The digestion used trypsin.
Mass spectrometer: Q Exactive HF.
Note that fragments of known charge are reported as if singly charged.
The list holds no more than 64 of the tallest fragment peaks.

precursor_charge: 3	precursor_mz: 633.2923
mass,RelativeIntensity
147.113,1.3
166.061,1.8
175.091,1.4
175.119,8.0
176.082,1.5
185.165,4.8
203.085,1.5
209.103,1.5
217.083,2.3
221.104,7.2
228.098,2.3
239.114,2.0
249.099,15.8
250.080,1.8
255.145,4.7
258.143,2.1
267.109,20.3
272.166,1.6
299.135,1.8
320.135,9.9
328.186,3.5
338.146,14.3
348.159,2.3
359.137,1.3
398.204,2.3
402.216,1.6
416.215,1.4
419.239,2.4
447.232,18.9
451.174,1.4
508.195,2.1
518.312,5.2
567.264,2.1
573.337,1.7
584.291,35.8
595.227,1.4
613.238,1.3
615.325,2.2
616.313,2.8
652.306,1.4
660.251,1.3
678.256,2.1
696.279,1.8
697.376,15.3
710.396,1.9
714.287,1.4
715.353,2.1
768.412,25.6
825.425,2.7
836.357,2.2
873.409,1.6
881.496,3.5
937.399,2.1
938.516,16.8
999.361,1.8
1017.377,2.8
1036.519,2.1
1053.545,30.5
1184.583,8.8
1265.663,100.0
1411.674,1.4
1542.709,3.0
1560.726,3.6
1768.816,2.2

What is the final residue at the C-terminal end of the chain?
Arginine (R)

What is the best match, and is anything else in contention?
1. EHAMGSTMN(+0.98)GIALHGNTR - 0.99

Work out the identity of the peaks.
y5	584.29
y10	1053.55
y7	768.41
b2	267.11
y4	447.23
y9	938.52
b2-H2O	249.10
y6	697.38
b3	338.15
b3-H2O	320.14
y11	1184.58
y1	175.12
y15	1560.73
y8	881.50
y15-H2O	1542.71
b10	1017.38
y17	1768.82
y5-NH3	567.26
y10-NH3	1036.52
b5-H2O	508.20
y14^2	715.35
a2	239.11
b7-H2O	696.28
b10-H2O	999.36
internal HA	209.10
internal AM	203.09
b6-H2O	595.23
y14-H2O	1411.67
b4-H2O	451.17
b7	714.29
internal AM-CO	175.09
b6	613.24

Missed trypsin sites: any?
No, none.